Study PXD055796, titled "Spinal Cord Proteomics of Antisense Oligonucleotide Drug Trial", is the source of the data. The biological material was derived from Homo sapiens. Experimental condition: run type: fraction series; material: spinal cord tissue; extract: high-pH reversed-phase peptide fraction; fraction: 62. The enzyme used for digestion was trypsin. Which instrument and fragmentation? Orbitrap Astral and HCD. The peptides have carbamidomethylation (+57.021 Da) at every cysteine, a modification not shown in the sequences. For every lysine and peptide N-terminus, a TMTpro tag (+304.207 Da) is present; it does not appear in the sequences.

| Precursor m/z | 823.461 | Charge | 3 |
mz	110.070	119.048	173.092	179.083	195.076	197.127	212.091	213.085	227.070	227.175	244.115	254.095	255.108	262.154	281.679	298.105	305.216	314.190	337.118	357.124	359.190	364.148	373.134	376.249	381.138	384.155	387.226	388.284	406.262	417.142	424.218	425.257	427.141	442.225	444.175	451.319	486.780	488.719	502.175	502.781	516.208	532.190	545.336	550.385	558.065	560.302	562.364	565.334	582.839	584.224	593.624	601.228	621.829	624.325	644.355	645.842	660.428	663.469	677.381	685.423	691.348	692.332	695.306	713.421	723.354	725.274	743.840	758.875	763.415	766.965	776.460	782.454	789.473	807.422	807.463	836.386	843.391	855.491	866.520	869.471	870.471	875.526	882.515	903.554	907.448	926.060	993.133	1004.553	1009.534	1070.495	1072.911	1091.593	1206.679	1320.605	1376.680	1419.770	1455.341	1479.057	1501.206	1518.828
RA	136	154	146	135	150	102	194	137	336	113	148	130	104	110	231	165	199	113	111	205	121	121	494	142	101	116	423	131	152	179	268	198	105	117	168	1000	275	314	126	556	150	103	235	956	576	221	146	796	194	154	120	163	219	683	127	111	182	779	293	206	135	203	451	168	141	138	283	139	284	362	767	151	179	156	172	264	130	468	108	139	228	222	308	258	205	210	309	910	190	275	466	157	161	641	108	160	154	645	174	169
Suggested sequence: ASVDVVENEEASASIIVK
How sure: 0.99
Close rivals: -
Monoisotopic mass: 2467.3667 Da; Explained intensity: 20%; Protein: Dihydropteridine reductase (QDPR, P09417); Residues: 38-55; Termini: one end was not made by the enzyme
Labelled peaks:
- y1 +K, 451.319
- y2 +V, 550.385
- y3 +I, 663.469
- b1 +A, 376.249
- b4 +SVD, 677.381
- b7 +VVE, 1004.553
- b10 +NEE, 1376.680
- SASI internal, 359.190
- ENE internal, 373.134
- VVEN internal, 442.225
- ENEE internal, 502.175